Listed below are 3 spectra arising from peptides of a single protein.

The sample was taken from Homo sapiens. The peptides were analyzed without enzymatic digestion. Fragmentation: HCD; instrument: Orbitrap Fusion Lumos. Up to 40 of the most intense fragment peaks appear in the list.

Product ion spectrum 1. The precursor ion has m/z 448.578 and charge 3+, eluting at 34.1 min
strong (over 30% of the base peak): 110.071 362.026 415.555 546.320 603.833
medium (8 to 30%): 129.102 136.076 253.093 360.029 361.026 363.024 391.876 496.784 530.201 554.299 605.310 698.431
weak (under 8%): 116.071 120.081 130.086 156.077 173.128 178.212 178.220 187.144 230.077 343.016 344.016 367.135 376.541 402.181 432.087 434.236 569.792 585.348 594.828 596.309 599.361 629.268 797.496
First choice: HDNYVIRRTAV - 0.99
Annotation:
mz,ion
546.320,y9 2+
603.833,y10 2+
253.093,b2
367.135,b3
530.201,b4
629.268,b5
585.348,y5-NH3
698.431,y6-NH3
797.496,y7-NH3
594.828,y10-H2O 2+
569.792,b9-NH3 2+
605.310,b10-NH3 2+
230.077,int DN
110.071,imm. H
136.076,imm. Y

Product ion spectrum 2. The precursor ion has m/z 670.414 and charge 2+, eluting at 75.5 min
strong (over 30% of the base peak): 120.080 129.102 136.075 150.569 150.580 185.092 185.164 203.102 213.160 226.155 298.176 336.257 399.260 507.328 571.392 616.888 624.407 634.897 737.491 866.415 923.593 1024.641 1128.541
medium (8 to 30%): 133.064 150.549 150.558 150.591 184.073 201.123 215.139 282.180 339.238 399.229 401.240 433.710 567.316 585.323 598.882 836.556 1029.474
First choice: TTITSVLPKPALV - 0.99
Annotation:
mz,ion
399.260,y4
624.407,y6
737.491,y7
836.556,y8
923.593,y9
1024.641,y10
203.102,b2
213.160,y2-H2O
185.092,b2-H2O
298.176,b3-H2O
585.323,b6-H2O
282.180,int PAL
339.238,int LPK
401.240,int ITSV
507.328,int PKPAL

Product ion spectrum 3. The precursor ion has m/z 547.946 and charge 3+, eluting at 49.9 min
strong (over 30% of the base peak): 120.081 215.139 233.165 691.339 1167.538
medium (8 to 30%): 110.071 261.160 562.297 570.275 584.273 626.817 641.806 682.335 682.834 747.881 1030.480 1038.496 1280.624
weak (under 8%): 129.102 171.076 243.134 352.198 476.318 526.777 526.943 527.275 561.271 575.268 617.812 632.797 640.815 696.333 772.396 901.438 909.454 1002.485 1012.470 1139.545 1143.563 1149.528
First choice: FLEEATRVSQEHPV - 0.98
Annotation:
mz,ion
215.139,y2
352.198,y3
696.333,y6
526.777,y9 2+
562.297,y10 2+
626.817,y11 2+
747.881,y13 2+
261.160,b2
617.812,y11-H2O 2+
682.335,y12-H2O 2+
233.165,a2
243.134,int LE
110.071,imm. H
120.081,imm. F
527.275,y9 2+ M+1
682.834,y12-H2O 2+ M+1

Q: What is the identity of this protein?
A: Carbamoyl-phosphate synthase [ammonia], mitochondrial (CPS1, P31327).

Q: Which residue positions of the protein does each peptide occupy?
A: TTITSVLPKPALV (404-416), FLEEATRVSQEHPV (1151-1164), HDNYVIRRTAV (1447-1457).

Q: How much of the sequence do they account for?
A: They account for 38 of the protein's 1500 residues (3%).